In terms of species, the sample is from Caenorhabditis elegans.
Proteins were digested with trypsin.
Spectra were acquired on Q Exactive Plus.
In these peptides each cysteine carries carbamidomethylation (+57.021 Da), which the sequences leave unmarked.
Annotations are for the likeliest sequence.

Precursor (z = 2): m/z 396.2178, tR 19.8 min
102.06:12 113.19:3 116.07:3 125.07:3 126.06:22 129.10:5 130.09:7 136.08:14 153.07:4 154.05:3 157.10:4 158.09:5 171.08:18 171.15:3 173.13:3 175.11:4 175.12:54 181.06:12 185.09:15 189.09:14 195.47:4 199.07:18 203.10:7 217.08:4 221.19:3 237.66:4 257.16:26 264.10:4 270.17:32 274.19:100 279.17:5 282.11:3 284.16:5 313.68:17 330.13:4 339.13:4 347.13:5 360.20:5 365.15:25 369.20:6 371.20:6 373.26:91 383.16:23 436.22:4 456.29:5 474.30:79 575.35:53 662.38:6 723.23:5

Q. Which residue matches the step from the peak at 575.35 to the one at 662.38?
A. Gap 87.03: serine (S), residue mass 87.03.

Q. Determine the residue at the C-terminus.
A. Residue: arginine (R).

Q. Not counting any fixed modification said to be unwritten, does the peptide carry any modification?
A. No, there is none to report.

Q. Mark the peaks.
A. 102.06 is a1, 158.09 is y1-NH3, 175.11 is internal TT-CO, 175.12 is y1, 185.09 is internal TT-H2O, 189.09 is a2, 199.07 is b2-H2O, 203.10 is internal TT, 217.08 is b2, 237.66 is y4 2+, 257.16 is y2-NH3, 274.19 is y2, 279.17 is y5-H2O 2+, 373.26 is y3, 456.29 is y4-H2O, 474.30 is y4, 575.35 is y5, 662.38 is y6

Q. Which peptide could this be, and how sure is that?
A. ESTTVVR
How sure: 0.99

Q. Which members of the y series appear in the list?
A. y1, y2, y3, y4, y5 and y6.

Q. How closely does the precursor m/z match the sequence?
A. The m/z calculates to 396.2165, so the error is +3.2 ppm.